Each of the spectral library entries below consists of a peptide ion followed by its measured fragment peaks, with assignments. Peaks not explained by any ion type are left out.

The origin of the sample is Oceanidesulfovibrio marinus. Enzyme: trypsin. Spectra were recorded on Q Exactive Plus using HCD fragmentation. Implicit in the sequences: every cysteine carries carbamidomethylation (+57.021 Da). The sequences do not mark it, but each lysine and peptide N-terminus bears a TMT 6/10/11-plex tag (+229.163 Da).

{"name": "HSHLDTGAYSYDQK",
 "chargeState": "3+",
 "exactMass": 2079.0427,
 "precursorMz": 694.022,
 "peak_mz": [110.071,136.076,223.108,230.170,251.102,296.163,301.670,352.705,367.228,376.275,401.213,410.219,451.736,454.259,460.742,480.248,489.253,504.333,515.768,524.772,563.323,591.320,597.300,606.304,606.806,619.361,640.814,649.819,704.403,782.424,819.430,869.455,1032.520,1048.532,1261.614],
 "rel_int": [104,411,180,408,137,372,93,162,99,445,50,499,143,93,122,440,945,680,191,999,67,205,49,106,108,523,273,59,102,391,127,540,240,104,54],
 "annotation": ["imm(H)","imm(Y)","int(YS-CO)","tag ion","int(YS)","b3²⁺","y3-NH3²⁺","b4²⁺","b1","y1","b5-H2O²⁺","b5²⁺","b6-H2O²⁺","b2","b6²⁺","b7-H2O²⁺","b7²⁺","y2","b8-H2O²⁺","b8²⁺","a3","b3","b9-H2O²⁺","b9²⁺","b9²⁺+i","y3","b10-H2O²⁺","b10²⁺","b4","y4","b5","y5","y6","b8","y9"]}
Conf.: 99%

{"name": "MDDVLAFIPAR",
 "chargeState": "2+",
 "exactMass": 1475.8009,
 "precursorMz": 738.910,
 "peak_mz": [120.081,175.119,230.170,326.182,343.208,361.210,476.237,591.264,690.334,803.416,874.453,886.552,1001.576,1021.520,1116.606,1134.611],
 "rel_int": [705,999,945,420,325,167,352,587,161,129,276,432,168,347,154,210],
 "annotation": ["imm(F)","y1","tag ion","y3-NH3","y3","b1","b2","b3","b4","b5","b6","y8","y9","b7","y10","b8"]}
Conf.: 99%

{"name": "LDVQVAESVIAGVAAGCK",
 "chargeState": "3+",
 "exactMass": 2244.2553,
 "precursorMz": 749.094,
 "peak_mz": [157.133,171.113,185.128,201.087,213.160,228.134,230.170,242.150,270.108,288.119,299.171,300.155,368.205,376.276,458.281,536.302,557.350,593.328,664.365,685.409,735.402,784.477,834.471,855.514,891.492,962.529,984.557,1053.579,1071.589,1075.615,1152.647,1170.658,1283.744],
 "rel_int": [20,36,47,108,19,75,126,81,302,36,46,37,21,236,33,468,41,999,590,283,509,406,112,160,384,179,105,340,117,92,116,99,44],
 "annotation": ["int(IA-CO)","int(VA)","int(IA)","int(AE)","int(VI)","int(VQ)","tag ion","int(IAG)","int(AES-H2O)","int(AES)","int(QVA)","int(VAE)","y5²⁺","y1","b2","y2","b3","y3","y4","b4","y5","b5","y6","b6","y7","y8","b7","b8-H2O","b8","y9","b9-H2O","b9","b10"]}
Conf.: 99%

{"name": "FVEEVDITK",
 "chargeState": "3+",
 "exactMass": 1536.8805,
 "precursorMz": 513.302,
 "peak_mz": [102.055,120.081,230.170,376.275,377.238,476.306,477.323,577.355,590.406,605.348,705.433,734.391,833.467,948.486],
 "rel_int": [282,77,319,716,88,149,999,33,147,233,198,549,52,373],
 "annotation": ["imm(E)","imm(F)","tag ion","y1","b1","b2","y2","a3","y3","b3","y4","b4","b5","b6"]}
Conf.: 99%